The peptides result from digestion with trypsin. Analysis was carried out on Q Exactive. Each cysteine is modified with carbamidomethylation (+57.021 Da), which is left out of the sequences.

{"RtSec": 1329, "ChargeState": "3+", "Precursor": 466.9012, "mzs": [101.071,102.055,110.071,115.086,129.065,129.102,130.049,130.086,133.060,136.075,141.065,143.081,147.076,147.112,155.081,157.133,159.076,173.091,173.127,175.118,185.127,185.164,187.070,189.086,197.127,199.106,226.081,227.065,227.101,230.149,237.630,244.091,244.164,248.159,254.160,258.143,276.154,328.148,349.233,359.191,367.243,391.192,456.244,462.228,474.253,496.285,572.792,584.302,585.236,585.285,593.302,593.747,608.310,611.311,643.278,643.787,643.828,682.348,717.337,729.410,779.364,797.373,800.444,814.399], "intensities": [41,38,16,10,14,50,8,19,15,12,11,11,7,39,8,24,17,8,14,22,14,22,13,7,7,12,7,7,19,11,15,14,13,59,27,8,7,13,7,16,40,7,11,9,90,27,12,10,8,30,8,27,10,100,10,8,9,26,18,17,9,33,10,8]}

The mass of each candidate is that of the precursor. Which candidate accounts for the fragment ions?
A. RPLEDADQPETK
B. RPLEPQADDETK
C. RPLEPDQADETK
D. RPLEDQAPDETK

Option A. b and y ion matches: 11 for A, 5 for B, 5 for C and 6 for D.

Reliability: near certain, 99%
Peak annotations: {"611.311": "b5", "474.253": "y4", "248.159": "y2", "129.102": "y1-H2O", "101.071": "Imm-Q", "367.243": "b3", "147.112": "y1", "102.055": "Imm-E", "797.373": "b7", "585.285": "y5-NH3", "254.160": "b2", "496.285": "b4", "682.348": "b6", "175.118": "b3-H2O++", "227.101": "int PE", "130.086": "y1-NH3", "717.337": "y6", "159.076": "int DA-CO", "359.191": "y3-H2O", "237.630": "y4++", "244.091": "int DQ", "187.070": "int DA", "328.148": "int PET", "199.106": "int PE-CO", "230.149": "y2-H2O", "456.244": "y4-H2O", "584.302": "y5-H2O", "779.364": "b7-H2O", "593.302": "b5-H2O", "349.233": "b3-H2O"}